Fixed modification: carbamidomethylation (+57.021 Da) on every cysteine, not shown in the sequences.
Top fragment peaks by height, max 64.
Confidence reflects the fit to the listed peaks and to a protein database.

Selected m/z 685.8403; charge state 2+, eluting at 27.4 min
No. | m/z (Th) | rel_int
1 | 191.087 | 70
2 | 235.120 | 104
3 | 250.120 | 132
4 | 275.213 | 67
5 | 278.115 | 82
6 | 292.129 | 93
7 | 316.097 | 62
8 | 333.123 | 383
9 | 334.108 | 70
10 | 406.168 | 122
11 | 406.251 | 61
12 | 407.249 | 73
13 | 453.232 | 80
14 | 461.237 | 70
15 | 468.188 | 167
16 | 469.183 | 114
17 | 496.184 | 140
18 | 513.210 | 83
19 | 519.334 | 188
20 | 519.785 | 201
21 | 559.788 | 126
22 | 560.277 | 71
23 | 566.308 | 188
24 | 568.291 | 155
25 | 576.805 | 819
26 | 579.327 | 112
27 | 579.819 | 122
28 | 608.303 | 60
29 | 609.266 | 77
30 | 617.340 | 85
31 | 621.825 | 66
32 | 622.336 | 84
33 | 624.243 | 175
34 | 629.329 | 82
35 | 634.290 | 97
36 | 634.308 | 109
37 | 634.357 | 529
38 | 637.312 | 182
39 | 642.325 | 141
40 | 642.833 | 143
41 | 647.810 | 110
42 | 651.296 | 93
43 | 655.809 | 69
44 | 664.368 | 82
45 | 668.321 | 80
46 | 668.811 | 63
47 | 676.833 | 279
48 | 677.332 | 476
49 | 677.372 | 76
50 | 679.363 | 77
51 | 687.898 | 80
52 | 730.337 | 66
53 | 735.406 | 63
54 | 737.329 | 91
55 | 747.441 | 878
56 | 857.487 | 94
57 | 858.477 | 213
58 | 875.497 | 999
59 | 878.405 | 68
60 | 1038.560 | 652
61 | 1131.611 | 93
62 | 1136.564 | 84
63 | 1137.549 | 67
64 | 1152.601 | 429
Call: SMNYQLDLMKK (99%)
Chemical formula: C59H99N15O18S2 | Calculated mass: 1369.6734 Da | Cleavages seen: 8 of 10 | Precursor neutral mass: 1369.666 Da | Residues the ladder does not order: M9-K11
Fragment ions:
a2: 191.087
int YQ: 292.129
b3-NH3: 316.097
b3: 333.123
int NYQ: 406.168
y3: 406.251
a4: 468.188
b4: 496.184
y4: 519.334
y8++: 519.785
y9-NH3++: 568.291
y9++: 576.805
b5: 624.243
y5: 634.357
y10++: 642.325
y10++ isotope: 642.833
parent-H2O++: 676.833
parent-NH3++: 677.332
b6: 737.329
y6: 747.441
y7-H2O: 857.487
y7-NH3: 858.477
y7: 875.497
y8: 1038.560
y9: 1152.601

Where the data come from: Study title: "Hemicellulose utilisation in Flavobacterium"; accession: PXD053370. The origin of the sample is Flavobacterium sp. F52. The sample: strain: DSM2064 (UW101); material: whole cells; medium: minimal A medium with xyloglucan. enzyme=trypsin. Instrument = Orbitrap Fusion.